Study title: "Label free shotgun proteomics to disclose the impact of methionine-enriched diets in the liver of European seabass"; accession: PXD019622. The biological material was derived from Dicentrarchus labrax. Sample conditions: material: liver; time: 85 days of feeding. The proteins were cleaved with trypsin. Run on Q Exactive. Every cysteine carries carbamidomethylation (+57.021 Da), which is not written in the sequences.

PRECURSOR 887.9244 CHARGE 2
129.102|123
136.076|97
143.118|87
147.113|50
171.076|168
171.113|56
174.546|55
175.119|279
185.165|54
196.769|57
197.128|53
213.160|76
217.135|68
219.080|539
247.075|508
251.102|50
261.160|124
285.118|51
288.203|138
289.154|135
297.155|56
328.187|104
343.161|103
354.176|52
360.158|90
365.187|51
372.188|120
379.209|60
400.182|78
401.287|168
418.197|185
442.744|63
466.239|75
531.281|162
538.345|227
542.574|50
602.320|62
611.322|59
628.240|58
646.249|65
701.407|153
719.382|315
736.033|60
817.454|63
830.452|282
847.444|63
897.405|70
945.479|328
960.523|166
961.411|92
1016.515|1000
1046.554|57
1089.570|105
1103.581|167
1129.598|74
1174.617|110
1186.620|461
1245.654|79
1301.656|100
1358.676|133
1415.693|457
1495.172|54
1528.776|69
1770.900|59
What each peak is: y8+ = 1016.515; a2+ = 219.080; b2+ = 247.075; y10+ = 1186.620; y13+ = 1415.693; y7+ = 945.479; y6+ = 830.452; y1+ = 175.119; y4+ = 538.345; y3+ = 401.287; y5+ = 701.407; y2+ = 288.203; y12+ = 1358.676; internal LGGN(deam) = 343.161; y11+ = 1301.656; immonium Y = 136.076; b3+ = 360.158; internal LG-CO = 143.118; y9+ = 1129.598; y14+ = 1528.776; b7+ = 646.249; b7-H2O+ = 628.240; internal LG = 171.113
Putative IDs:
1) DMLGGN(deam)GIADEYHIIR | 99%
Modified residues: deamidation on N6
Chemical formula: C76H119N21O26S
Calculated monoisotopic mass: 1773.8356 Da
Matched intensity: 60%
Bonds covered: 14 of 15
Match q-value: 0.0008
From protein: Glutaryl-CoA dehydrogenase, mitochondrial (LOC127355965, A0A8C4NQ09)
Location: 389-404
Taxon: Dicentrarchus labrax
Order not shown by the fragments: D1-M2